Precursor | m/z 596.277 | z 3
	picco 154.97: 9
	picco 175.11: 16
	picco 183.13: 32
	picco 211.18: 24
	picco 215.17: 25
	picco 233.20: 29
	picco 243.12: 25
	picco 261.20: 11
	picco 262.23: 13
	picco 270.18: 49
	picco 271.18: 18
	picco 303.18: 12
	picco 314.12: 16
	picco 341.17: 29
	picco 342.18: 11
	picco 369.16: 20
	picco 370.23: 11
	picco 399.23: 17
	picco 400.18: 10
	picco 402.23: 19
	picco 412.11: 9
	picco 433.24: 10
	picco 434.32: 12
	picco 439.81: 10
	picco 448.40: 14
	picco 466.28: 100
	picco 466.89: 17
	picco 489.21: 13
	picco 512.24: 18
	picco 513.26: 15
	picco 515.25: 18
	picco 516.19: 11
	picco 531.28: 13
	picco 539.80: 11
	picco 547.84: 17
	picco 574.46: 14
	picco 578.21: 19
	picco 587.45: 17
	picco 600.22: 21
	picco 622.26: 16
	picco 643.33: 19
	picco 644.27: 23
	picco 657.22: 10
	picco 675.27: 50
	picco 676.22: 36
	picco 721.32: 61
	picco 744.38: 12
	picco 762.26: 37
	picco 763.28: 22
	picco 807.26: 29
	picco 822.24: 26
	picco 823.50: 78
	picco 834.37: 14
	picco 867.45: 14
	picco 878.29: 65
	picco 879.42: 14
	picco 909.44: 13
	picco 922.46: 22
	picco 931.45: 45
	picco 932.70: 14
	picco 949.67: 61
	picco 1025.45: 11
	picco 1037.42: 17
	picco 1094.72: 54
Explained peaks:
175.11 → y_1
303.18 → y_2
402.23 → y_3
439.81 → b_8^2+
515.25 → y_4
547.84 → b_10-18^2+
600.22 → b_6
675.27 → y_5
762.26 → y_6
807.26 → b_14^2+
878.29 → b_8
879.42 → b_8 isotope
909.44 → y_7
1025.45 → b_9
Potential peptides: {"SRDSPGYDFSC(cam)LVQR": "firm, 99%"}
Formula: C75H115N23O26S; Monoisotopic mass: 1785.8104 Da; Bonds covered: 8 of 14; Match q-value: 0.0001; Protein's organism: Homo sapiens; Residues the ladder does not order: S1-G6, Y7-D8

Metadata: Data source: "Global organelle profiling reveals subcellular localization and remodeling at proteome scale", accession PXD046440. The study's record names Homo sapiens and Human coronavirus OC43. The study maps the subcellular location of human proteins by immuno-capture of organelles and subcellular structures from HEK293 cells carrying CRISPR-introduced endogenous tags, followed by mass spectrometry. It also profiles how protein localization changes after infection with coronavirus OC43. A centrifugation-based nuclear/organelle/cytosol fractionation complements the immunoprecipitations. Conditions of this sample: strain: HEK293; material: cells. Enzyme used for proteolysis: trypsin. Tandem mass spectra were obtained on Orbitrap Fusion Lumos by means of HCD fragmentation. Low-resolution MS/MS; allow 0.5 m/z on fragment masses.